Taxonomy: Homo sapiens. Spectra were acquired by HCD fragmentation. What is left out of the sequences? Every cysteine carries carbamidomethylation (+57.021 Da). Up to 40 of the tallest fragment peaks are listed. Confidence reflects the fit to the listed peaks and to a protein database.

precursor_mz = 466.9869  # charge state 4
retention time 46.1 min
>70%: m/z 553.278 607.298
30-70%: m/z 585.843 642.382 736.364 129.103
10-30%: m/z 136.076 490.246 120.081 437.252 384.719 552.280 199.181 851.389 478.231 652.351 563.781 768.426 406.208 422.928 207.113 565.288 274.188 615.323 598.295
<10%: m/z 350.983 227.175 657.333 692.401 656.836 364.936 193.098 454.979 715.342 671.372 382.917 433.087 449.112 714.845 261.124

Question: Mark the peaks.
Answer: 553.28 b5 | 607.30 y10++ | 736.36 y6 | 136.08 immonium Y | 490.25 y8++ | 120.08 immonium F | 437.25 y3 | 552.28 y4 | 851.39 y7 | 478.23 internal SFKD | 652.35 b6 | 563.78 y9++ | 406.21 b4 | 565.29 b10++ | 274.19 y2 | 598.30 y10-H2O++ | 657.33 b12++ | 656.84 y11++ | 715.34 b13++ iso1 | 714.85 b13++

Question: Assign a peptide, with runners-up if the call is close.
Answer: KGYGFVSFKDPSDYVR
Conf.: high
Next best: none

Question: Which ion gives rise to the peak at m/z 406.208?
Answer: m/z 406.208 is b4: the first 4 residues (KGYG), charge 1+.